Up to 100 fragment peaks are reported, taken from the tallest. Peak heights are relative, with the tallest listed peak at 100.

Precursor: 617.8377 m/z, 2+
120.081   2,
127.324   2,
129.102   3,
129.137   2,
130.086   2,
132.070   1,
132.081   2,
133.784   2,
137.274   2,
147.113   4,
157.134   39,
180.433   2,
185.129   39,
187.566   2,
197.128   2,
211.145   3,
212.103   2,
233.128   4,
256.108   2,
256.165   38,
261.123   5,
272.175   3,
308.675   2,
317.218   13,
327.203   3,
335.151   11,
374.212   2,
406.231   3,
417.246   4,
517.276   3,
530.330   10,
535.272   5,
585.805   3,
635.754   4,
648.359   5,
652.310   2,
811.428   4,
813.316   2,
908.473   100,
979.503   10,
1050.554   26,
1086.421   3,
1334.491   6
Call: ALAAPYIETSAK, secure
PTMs: none
Formula: C56H91N13O18
Monoisotopic mass: 1233.6605 Da
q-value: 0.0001
Protein match: Ras-related protein M-Ras-like isoform X1 (LOC113501979, A0A7E5WEL3)
Protein positions: 156-167
Residues whose order the peaks leave open: A1-L2, T9-A11
Peak labels: 129.10 (y_1-H2O) | 130.09 (y_1-NH3) | 147.11 (y_1) | 157.13 (a_2) | 185.13 (b_2) | 233.13 (PY-CO internal) | 256.17 (b_3) | 261.12 (PY internal) | 327.20 (b_4) | 406.23 (y_4) | 535.27 (y_5) | 648.36 (y_6) | 811.43 (y_7) | 908.47 (y_8) | 979.50 (y_9) | 1050.55 (y_10)

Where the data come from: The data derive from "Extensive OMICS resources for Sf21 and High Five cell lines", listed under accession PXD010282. The study's record names Spodoptera frugiperda and Trichoplusia ni. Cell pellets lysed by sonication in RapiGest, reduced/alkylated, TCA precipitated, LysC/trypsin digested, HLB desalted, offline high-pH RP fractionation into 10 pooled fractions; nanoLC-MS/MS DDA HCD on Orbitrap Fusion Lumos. The sample: strain: High Five; material: cells; extract: tryptic peptides, high pH reversed-phase prefractionated; method: MaxQuant Andromeda peak list, HCD FTMS. Digestion: trypsin. Fragment m/z values are singly charged equivalents where a charge could be assigned, and as recorded otherwise.